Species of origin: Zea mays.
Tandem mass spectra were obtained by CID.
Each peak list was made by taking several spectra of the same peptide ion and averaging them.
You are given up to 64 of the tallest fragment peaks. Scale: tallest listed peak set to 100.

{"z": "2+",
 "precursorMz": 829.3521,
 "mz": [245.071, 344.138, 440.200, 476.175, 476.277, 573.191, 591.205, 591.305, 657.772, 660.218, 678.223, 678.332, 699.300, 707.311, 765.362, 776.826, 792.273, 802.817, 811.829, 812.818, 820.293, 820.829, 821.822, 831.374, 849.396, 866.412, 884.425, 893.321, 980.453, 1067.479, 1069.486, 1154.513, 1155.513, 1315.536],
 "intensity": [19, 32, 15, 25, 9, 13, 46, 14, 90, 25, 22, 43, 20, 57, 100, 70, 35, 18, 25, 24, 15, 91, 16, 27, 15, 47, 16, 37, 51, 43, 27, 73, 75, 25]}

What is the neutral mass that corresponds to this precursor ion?
By the relation M = (m/z − 1.00728) × 2, M is 1656.690 Da.

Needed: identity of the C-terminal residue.
It is arginine (R).

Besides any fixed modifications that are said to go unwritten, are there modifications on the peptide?
Yes. To report: carbamidomethylation on C4.

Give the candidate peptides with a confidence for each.
DEVC[Carbamidomethyl]SSNTSSDTSIR, firm

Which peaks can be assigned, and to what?
245.071 b2+ | 344.138 b3+ | 476.175 int(EVC[Carbamidomethyl]S) | 476.277 y4+ | 573.191 b5-H2O+ | 591.205 b5+ | 591.305 y5+ | 657.772 y12++ | 660.218 b6-H2O+ | 678.223 b6+ | 678.332 y6+ | 707.311 y13++ | 765.362 y7+ | 792.273 b7+ | 820.829 precursor-NH3++ | 849.396 y8-NH3+ | 866.412 y8+ | 893.321 b8+ | 980.453 y9+ | 1067.479 y10+ | 1154.513 y11+ | 1155.513 y11+ iso1

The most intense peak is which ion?
The peak at m/z 765.362 is assigned to y7+, which represents the last 7 residues (SSDTSIR), charge 1+.

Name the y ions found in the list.
y4, y5, y6, y7, y8, y9, y10, y11, y12 and y13.